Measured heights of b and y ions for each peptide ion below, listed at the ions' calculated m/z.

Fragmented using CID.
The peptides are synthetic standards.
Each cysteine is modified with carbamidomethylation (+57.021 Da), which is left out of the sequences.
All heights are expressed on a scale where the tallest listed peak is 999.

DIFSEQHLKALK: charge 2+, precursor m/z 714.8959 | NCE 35
229.118 = 73 (b2)
260.197 = 65 (y2)
331.234 = 187 (y3)
355.240 = 82 (y6++)
376.187 = 59 (b3)
419.269 = 18 (y7++)
429.193 = 14 (b7++)
459.329 = 141 (y4)
463.219 = 61 (b4)
527.306 = 214 (y9++)
572.413 = 150 (y5)
585.301 = 244 (b10++)
592.261 = 220 (b5)
600.840 = 999 (y10++)
641.843 = 288 (b11++)
657.382 = 416 (y11++)
709.472 = 79 (y6)
720.320 = 12 (b6)
837.531 = 155 (y7)
857.379 = 149 (b7)
966.573 = 116 (y8)
970.463 = 283 (b8)
1053.605 = 218 (y9)
1098.558 = 189 (b9)
1169.595 = 96 (b10)
1200.674 = 63 (y10)
1282.679 = 325 (b11)
1313.758 = 3 (y11)

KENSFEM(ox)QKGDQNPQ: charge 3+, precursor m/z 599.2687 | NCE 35
230.114 = 1 (b4++)
244.129 = 148 (y2)
258.145 = 1 (b2)
303.648 = 1 (b5++)
358.172 = 15 (y3)
368.169 = 1 (b6++)
372.188 = 1 (b3)
441.687 = 3 (b7++)
457.720 = 1 (y8++)
459.220 = 1 (b4)
486.231 = 2 (y4)
505.716 = 3 (b8++)
531.238 = 4 (y9++)
569.763 = 11 (b9++)
606.288 = 3 (b5)
655.788 = 18 (b11++)
658.279 = 6 (y6)
669.293 = 1 (y11++)
712.809 = 1 (y12++)
719.817 = 55 (b12++)
735.331 = 7 (b6)
776.838 = 999 (b13++)
786.374 = 2 (y7)
825.365 = 57 (b14++)
834.352 = 4 (y14++)
882.366 = 3 (b7)
914.433 = 1 (y8)
1010.425 = 4 (b8)
1138.520 = 1 (b9)
1195.541 = 1 (b10)
1310.568 = 1 (b11)
1424.611 = 1 (y12)

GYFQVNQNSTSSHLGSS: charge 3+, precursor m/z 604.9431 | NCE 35
193.082 = 162 (y2)
221.092 = 157 (b2)
250.103 = 4 (y3)
294.143 = 4 (y6++)
337.659 = 8 (y7++)
363.187 = 10 (y4)
368.160 = 218 (b3)
388.183 = 27 (y8++)
488.720 = 36 (y10++)
496.219 = 196 (b4)
500.246 = 42 (y5)
552.749 = 133 (y11++)
587.278 = 999 (y6)
595.287 = 751 (b5)
609.771 = 2 (y12++)
659.305 = 380 (y13++)
674.310 = 106 (y7)
709.330 = 53 (b6)
723.334 = 348 (y14++)
725.821 = 55 (b13++)
775.358 = 110 (y8)
782.363 = 49 (b14++)
796.869 = 902 (y15++)
810.874 = 21 (b15++)
837.389 = 37 (b7)
862.390 = 46 (y9)
878.400 = 2 (y16++)
951.432 = 24 (b8)
976.433 = 31 (y10)
1038.464 = 19 (b9)
1104.492 = 4 (y11)
1139.512 = 4 (b10)
1218.535 = 2 (y12)
1317.603 = 1 (y13)

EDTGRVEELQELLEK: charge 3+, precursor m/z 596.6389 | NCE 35
195.123 = 5 (y3++)
245.077 = 31 (b2)
276.155 = 270 (y2)
280.127 = 2 (b5++)
316.187 = 10 (y5++)
329.661 = 2 (b6++)
346.124 = 15 (b3)
380.216 = 135 (y6++)
389.239 = 367 (y3)
394.183 = 31 (b7++)
403.146 = 10 (b4)
436.758 = 180 (y7++)
458.704 = 32 (b8++)
501.279 = 187 (y8++)
502.324 = 259 (y4)
515.246 = 314 (b9++)
559.247 = 54 (b5)
565.801 = 118 (y9++)
579.275 = 385 (b10++)
615.335 = 28 (y10++)
631.366 = 768 (y5)
643.797 = 59 (b11++)
658.315 = 23 (b6)
693.385 = 32 (y11++)
700.339 = 89 (b12++)
721.896 = 328 (y12++)
756.881 = 89 (b13++)
759.425 = 999 (y6)
772.420 = 419 (y13++)
787.358 = 65 (b7)
821.402 = 123 (b14++)
872.509 = 125 (y7)
916.401 = 59 (b8)
1001.551 = 134 (y8)
1029.485 = 17 (b9)
1130.594 = 41 (y9)

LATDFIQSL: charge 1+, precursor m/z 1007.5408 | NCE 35
286.176 = 3 (b3)
347.193 = 46 (y3)
401.203 = 73 (b4)
460.277 = 90 (y4)
548.271 = 400 (b5)
607.345 = 89 (y5)
661.356 = 999 (b6)
722.372 = 33 (y6)
789.414 = 994 (b7)
823.420 = 192 (y7)
876.446 = 695 (b8)
894.457 = 28 (y8)

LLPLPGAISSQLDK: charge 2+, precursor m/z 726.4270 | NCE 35
227.175 = 13 (b2)
262.140 = 2 (y2)
324.228 = 28 (b3)
375.224 = 3 (y3)
395.719 = 1 (y7++)
431.237 = 1 (y8++)
437.312 = 39 (b4)
503.282 = 3 (y4)
508.275 = 225 (y10++)
534.365 = 4 (b5)
564.817 = 6 (y11++)
590.314 = 11 (y5)
591.386 = 4 (b6)
613.343 = 999 (y12++)
662.424 = 9 (b7)
669.885 = 20 (y13++)
677.346 = 25 (y6)
775.508 = 11 (b8)
790.430 = 20 (y7)
861.468 = 8 (y8)
862.540 = 7 (b9)
918.489 = 14 (y9)
949.572 = 2 (b10)
1015.542 = 446 (y10)
1077.630 = 2 (b11)
1128.626 = 10 (y11)
1190.714 = 3 (b12)
1225.679 = 113 (y12)
1305.741 = 5 (b13)
1338.763 = 1 (y13)

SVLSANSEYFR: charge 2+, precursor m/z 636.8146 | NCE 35
187.108 = 42 (b2)
300.192 = 95 (b3)
322.187 = 82 (y2)
351.166 = 8 (y5++)
387.224 = 57 (b4)
443.706 = 5 (y7++)
458.261 = 48 (b5)
485.251 = 130 (y3)
487.222 = 12 (y8++)
543.764 = 999 (y9++)
572.304 = 45 (b6)
593.299 = 15 (y10++)
614.293 = 87 (y4)
659.336 = 19 (b7)
701.325 = 155 (y5)
788.378 = 35 (b8)
815.368 = 365 (y6)
886.405 = 226 (y7)
951.442 = 35 (b9)
973.437 = 469 (y8)
1086.521 = 221 (y9)
1098.510 = 27 (b10)
1185.590 = 1 (y10)